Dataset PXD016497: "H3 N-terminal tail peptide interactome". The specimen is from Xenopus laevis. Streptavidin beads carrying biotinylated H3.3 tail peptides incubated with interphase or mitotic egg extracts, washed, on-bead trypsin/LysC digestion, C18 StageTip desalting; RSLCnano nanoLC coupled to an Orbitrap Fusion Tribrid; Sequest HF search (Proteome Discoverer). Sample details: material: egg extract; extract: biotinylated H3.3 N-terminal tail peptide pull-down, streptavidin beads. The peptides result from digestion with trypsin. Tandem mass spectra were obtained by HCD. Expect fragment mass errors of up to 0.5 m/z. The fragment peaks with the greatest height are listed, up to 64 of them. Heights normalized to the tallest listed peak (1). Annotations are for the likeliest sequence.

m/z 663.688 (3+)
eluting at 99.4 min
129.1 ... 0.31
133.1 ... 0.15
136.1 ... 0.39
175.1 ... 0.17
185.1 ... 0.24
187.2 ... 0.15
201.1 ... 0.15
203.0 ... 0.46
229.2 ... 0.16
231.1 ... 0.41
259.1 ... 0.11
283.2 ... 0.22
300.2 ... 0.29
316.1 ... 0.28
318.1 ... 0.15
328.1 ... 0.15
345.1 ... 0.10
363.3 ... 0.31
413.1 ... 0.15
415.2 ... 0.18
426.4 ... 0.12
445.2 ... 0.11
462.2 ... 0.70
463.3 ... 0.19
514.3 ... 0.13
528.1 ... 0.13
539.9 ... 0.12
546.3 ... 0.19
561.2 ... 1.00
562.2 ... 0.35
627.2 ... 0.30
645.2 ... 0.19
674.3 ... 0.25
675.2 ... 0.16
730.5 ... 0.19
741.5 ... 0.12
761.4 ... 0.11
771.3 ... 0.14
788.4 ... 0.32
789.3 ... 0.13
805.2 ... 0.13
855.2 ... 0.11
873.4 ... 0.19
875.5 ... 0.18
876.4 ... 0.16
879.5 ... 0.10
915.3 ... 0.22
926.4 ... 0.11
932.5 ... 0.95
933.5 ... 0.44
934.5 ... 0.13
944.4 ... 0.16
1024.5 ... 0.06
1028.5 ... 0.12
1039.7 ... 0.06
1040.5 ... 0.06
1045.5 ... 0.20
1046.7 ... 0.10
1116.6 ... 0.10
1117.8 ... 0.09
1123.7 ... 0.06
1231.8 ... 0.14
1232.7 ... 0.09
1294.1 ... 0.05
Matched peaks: y(1) at 175.1, y(3) at 363.3, y(4) at 462.2, y(5) at 561.2, y(6) at 674.3, y(7) at 788.4, y(8) at 875.5, y(9) at 932.5, y(10) at 1045.5, y(11) at 1116.6, y(12) at 1231.8, b(2) at 231.1, b(3) at 318.1, b(5) at 546.3, b(6) at 645.2, b(8) at 873.4, b(9) at 944.4, y(2)-NH3 at 259.1, y(3)-H2O at 345.1, y(4)-NH3 at 445.2, y(10)-NH3 at 1028.5, y(10)-H2O^2 at 514.3, b(3)-H2O at 300.2, b(5)-H2O at 528.1, b(6)-H2O at 627.2, b(9)-H2O at 926.4, b(10)-H2O at 1039.7, b(10)-NH3 at 1040.5, a(2) at 203.0, y(4) isotope at 463.3, y(5) isotope at 562.2, y(7) isotope at 789.3, y(9) isotope at 933.5, y(10) isotope at 1046.7, y(12) isotope at 1232.7
Ranking: {"TESIDVLDALGSNIVVSTR": "99%"}
Modifications: none | Explained intensity: 66% | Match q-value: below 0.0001 | Protein match: NADH-ubiquinone oxidoreductase 75 kDa subunit, mitochondrial (ndufs1.L, A0A8J0TIW2) | Position in protein: 254-272 | Taxon: Xenopus laevis | Measured neutral mass: 1988.042 Da